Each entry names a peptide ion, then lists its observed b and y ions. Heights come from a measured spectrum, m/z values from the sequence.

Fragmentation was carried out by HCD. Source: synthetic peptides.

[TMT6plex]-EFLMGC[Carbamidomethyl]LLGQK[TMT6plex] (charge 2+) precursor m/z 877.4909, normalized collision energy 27
mz: 359.213, int: 72 (b1)
mz: 376.276, int: 66 (y1)
mz: 504.334, int: 24 (y2)
mz: 506.281, int: 50 (b2)
mz: 561.356, int: 100 (y3)
mz: 619.365, int: 85 (b3)
mz: 674.440, int: 38 (y4)
mz: 750.406, int: 69 (b4)
mz: 787.524, int: 25 (y5)
mz: 807.427, int: 22 (b5)
mz: 947.555, int: 19 (y6)
mz: 967.458, int: 18 (b6)
mz: 1004.576, int: 73 (y7)
mz: 1080.542, int: 25 (b7)
mz: 1135.616, int: 46 (y8)
mz: 1193.626, int: 37 (b8)
mz: 1248.701, int: 16 (y9)
mz: 1250.647, int: 9 (b9)
mz: 1378.706, int: 12 (b10)
mz: 1395.769, int: 21 (y10)

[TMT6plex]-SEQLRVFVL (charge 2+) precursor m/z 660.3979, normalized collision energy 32
mz: 132.102, int: 3 (y1)
mz: 231.170, int: 15 (y2)
mz: 317.202, int: 12 (b1)
mz: 422.248, int: 43 (b5++)
mz: 446.245, int: 22 (b2)
mz: 471.782, int: 13 (b6++)
mz: 545.316, int: 52 (b7++)
mz: 574.303, int: 19 (b3)
mz: 594.851, int: 100 (b8++)
mz: 633.408, int: 7 (y5)
mz: 687.387, int: 9 (b4)
mz: 746.492, int: 5 (y6)
mz: 874.551, int: 16 (y7)
mz: 1003.594, int: 9 (y8)
mz: 1089.625, int: 2 (b7)

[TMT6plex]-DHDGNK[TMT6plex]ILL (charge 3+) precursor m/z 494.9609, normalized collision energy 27
mz: 132.102, int: 6 (y1)
mz: 241.632, int: 11 (b2++)
mz: 245.186, int: 28 (y2)
mz: 299.145, int: 33 (b3++)
mz: 327.656, int: 17 (b4++)
mz: 384.677, int: 44 (b5++)
mz: 482.256, int: 22 (b2)
mz: 563.306, int: 89 (b6++)
mz: 597.283, int: 6 (b3)
mz: 619.848, int: 100 (b7++)
mz: 676.390, int: 17 (b8++)
mz: 715.528, int: 6 (y4)
mz: 886.592, int: 6 (y6)

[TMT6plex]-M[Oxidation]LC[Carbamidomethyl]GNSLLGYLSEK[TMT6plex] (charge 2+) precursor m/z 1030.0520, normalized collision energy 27
mz: 376.276, int: 100 (y1)
mz: 377.206, int: 46 (b1)
mz: 490.290, int: 30 (b2)
mz: 505.318, int: 31 (y2)
mz: 592.350, int: 71 (y3)
mz: 650.320, int: 18 (b3)
mz: 705.434, int: 42 (y4)
mz: 707.342, int: 4 (b4)
mz: 821.385, int: 13 (b5)
mz: 868.498, int: 18 (y5)
mz: 908.417, int: 11 (b6)
mz: 925.519, int: 80 (y6)
mz: 1038.603, int: 40 (y7)
mz: 1134.585, int: 22 (b8)
mz: 1151.687, int: 10 (y8)
mz: 1238.719, int: 10 (y9)
mz: 1354.670, int: 5 (b10)
mz: 1409.784, int: 13 (y11)
mz: 1682.898, int: 6 (y13)
mz: 1683.828, int: 6 (b13)

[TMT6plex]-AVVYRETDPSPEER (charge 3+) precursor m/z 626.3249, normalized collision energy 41
mz: 175.119, int: 26 (y1)
mz: 301.207, int: 10 (b1)
mz: 304.162, int: 29 (y2)
mz: 357.674, int: 1 (y6++)
mz: 400.276, int: 17 (b2)
mz: 409.758, int: 6 (b5++)
mz: 433.204, int: 1 (y3)
mz: 474.279, int: 3 (b6++)
mz: 499.344, int: 26 (b3)
mz: 524.803, int: 4 (b7++)
mz: 530.257, int: 11 (y4)
mz: 582.317, int: 100 (b8++)
mz: 617.289, int: 4 (y5)
mz: 630.843, int: 3 (b9++)
mz: 662.407, int: 8 (b4)
mz: 674.359, int: 9 (b10++)
mz: 714.342, int: 93 (y6)
mz: 787.407, int: 7 (b12++)
mz: 829.369, int: 1 (y7)
mz: 851.928, int: 2 (b13++)
mz: 1059.459, int: 2 (y9)
mz: 1163.626, int: 3 (b8)

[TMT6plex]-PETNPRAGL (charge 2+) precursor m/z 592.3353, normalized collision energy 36
mz: 132.102, int: 10 (y1)
mz: 189.123, int: 23 (y2)
mz: 260.160, int: 15 (y3)
mz: 456.266, int: 31 (b2)
mz: 462.759, int: 70 (b6++)
mz: 498.277, int: 7 (b7++)
mz: 513.314, int: 32 (y5)
mz: 557.313, int: 24 (b3)
mz: 627.357, int: 20 (y6)
mz: 671.356, int: 100 (b4)
mz: 728.405, int: 41 (y7)
mz: 857.448, int: 13 (y8)

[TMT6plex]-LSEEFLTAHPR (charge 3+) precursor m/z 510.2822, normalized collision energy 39
mz: 175.119, int: 12 (y1)
mz: 205.119, int: 9 (y3++)
mz: 240.638, int: 4 (y4++)
mz: 272.172, int: 41 (y2)
mz: 291.161, int: 5 (y5++)
mz: 343.254, int: 13 (b1)
mz: 347.703, int: 2 (y6++)
mz: 409.231, int: 18 (y3)
mz: 430.286, int: 13 (b2)
mz: 480.268, int: 33 (y4)
mz: 559.329, int: 42 (b3)
mz: 581.315, int: 79 (y5)
mz: 688.371, int: 100 (b4)
mz: 694.399, int: 24 (y6)
mz: 835.440, int: 36 (b5)
mz: 841.468, int: 5 (y7)
mz: 948.524, int: 4 (b6)
mz: 1049.572, int: 1 (b7)

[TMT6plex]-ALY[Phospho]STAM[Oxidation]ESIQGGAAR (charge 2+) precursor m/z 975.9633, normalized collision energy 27
mz: 175.119, int: 54 (y1)
mz: 246.156, int: 10 (y2)
mz: 301.207, int: 100 (b1)
mz: 414.291, int: 55 (b2)
mz: 431.236, int: 57 (y5)
mz: 559.295, int: 45 (y6)
mz: 657.321, int: 35 (b3)
mz: 672.379, int: 30 (y7)
mz: 744.353, int: 19 (b4)
mz: 759.411, int: 60 (y8)
mz: 845.401, int: 14 (b5)
mz: 888.453, int: 24 (y9)
mz: 916.438, int: 18 (b6)
mz: 1035.489, int: 27 (y10)
mz: 1063.473, int: 14 (b7)
mz: 1192.516, int: 50 (b8)
mz: 1207.574, int: 15 (y12)
mz: 1294.606, int: 29 (y13)
mz: 1520.691, int: 18 (b11)
mz: 1537.635, int: 24 (y14)
mz: 1650.719, int: 41 (y15)
mz: 1776.808, int: 14 (b15)

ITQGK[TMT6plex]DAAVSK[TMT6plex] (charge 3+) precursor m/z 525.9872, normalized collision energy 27
mz: 215.139, int: 17 (b2)
mz: 343.198, int: 4 (b3)
mz: 376.276, int: 20 (y1)
mz: 379.242, int: 10 (b5++)
mz: 436.756, int: 10 (b6++)
mz: 463.308, int: 100 (y2)
mz: 472.274, int: 25 (b7++)
mz: 507.793, int: 35 (b8++)
mz: 557.327, int: 13 (b9++)
mz: 562.376, int: 99 (y3)
mz: 588.871, int: 9 (y7++)
mz: 617.382, int: 70 (y8++)
mz: 633.413, int: 80 (y4)
mz: 681.411, int: 43 (y9++)
mz: 704.450, int: 14 (y5)
mz: 731.935, int: 9 (y10++)
mz: 819.477, int: 14 (y6)